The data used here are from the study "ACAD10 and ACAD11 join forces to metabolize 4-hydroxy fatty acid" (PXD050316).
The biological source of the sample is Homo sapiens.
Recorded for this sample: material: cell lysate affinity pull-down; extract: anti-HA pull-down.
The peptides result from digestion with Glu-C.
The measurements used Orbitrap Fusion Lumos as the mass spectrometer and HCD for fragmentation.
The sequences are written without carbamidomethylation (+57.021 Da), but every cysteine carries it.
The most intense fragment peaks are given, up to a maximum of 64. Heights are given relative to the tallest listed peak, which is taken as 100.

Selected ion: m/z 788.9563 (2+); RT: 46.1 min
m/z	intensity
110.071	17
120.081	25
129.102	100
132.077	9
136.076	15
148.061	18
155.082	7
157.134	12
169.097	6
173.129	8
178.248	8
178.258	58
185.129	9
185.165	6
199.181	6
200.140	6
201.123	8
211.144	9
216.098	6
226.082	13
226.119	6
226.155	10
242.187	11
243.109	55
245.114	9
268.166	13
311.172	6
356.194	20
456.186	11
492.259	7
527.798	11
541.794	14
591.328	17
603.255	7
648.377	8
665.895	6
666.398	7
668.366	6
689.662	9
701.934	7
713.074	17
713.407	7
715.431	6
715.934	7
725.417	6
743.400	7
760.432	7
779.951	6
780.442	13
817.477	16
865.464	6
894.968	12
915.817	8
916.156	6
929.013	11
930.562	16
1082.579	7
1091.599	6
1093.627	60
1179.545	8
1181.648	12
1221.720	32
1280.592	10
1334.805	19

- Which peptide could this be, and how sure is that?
  NQLKYLTRLLSVE
Chance of being right: 99%

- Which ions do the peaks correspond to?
  1093.627 y9 | 243.109 b2 | 1221.720 y10 | 356.194 b3 | 1334.805 y11 | 148.061 y1 | 930.562 y8 | 817.477 y7 | 136.076 imm. Y | 226.082 b2-NH3 | 780.442 precursor-NH3++ | 715.934 b12++ isotope | 666.398 b11++ isotope | 760.432 b6 | 779.951 precursor-H2O++ | 715.431 b12++ | 665.895 b11++

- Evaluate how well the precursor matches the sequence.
  Calculation gives m/z 788.9565, hence an error of -0.3 ppm.

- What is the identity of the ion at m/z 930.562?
  mz=930.562; ion=y8; description=the last 8 residues (LTRLLSVE), charge 1+

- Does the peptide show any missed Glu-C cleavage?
  No, none.